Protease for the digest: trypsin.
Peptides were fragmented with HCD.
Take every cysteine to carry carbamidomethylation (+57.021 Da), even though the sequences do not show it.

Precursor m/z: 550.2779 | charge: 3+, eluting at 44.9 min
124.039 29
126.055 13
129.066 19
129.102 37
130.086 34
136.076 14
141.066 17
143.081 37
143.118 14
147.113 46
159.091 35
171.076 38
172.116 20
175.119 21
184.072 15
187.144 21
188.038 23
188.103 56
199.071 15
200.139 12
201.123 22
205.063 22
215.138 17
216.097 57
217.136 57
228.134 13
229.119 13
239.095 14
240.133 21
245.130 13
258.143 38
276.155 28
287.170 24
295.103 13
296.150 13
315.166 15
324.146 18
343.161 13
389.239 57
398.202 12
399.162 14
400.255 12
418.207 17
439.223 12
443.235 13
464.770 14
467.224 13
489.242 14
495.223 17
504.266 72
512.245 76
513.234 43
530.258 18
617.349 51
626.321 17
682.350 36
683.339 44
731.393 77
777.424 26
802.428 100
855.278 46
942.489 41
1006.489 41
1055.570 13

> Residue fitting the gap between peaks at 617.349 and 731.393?
The residue matching the gap of 114.044 is asparagine (N), residue mass 114.043.

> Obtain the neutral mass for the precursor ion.
The calculation (m/z − 1.00728) × 3 returns 1647.812 Da.

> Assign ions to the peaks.
147.113 -> y1+ +K | 276.155 -> y2+ +E | 389.239 -> y3+ +L | 504.266 -> y4+ +D | 617.349 -> y5+ +I | 731.393 -> y6+ +N | 802.428 -> y7+ +A | 1006.489 -> y9+ +GM(+15.99) | 216.097 -> b2+ +NT | 530.258 -> b6+ | 129.102 -> y1-H2O+ | 130.086 -> y1-NH3+ | 258.143 -> y2-H2O+ | 942.489 -> y9-CH4SO+ | 1055.570 -> y10-CH4SO+ | 199.071 -> b2-NH3+ | 399.162 -> b5-H2O+ | 512.245 -> b6-H2O+ | 513.234 -> b6-NH3+ | 682.350 -> b8-H2O+ | 683.339 -> b8-NH3+ | 188.103 -> a2+ | 200.139 -> int NI-CO | 201.123 -> int ID-CO | 205.063 -> int GM(+15.99) | 228.134 -> int NI | 229.119 -> int ID | 315.166 -> int GSGL | 343.161 -> int NID

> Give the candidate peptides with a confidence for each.
  NTGSGLLGM(+15.99)ANIDLEK [high, 99%]

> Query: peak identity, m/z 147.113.
The ion y1+ accounts for m/z 147.113: the last residue (K), charge 1+.

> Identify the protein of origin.
Tumor necrosis factor receptor superfamily member 17 (TNFRSF17, Q02223), residues 91 to 106.

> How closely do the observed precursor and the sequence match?
The calculated m/z is 550.2785, so the error is -1.2 ppm.

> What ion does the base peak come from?
It is y7+ at m/z 802.428: the last 7 residues (ANIDLEK), charge 1+.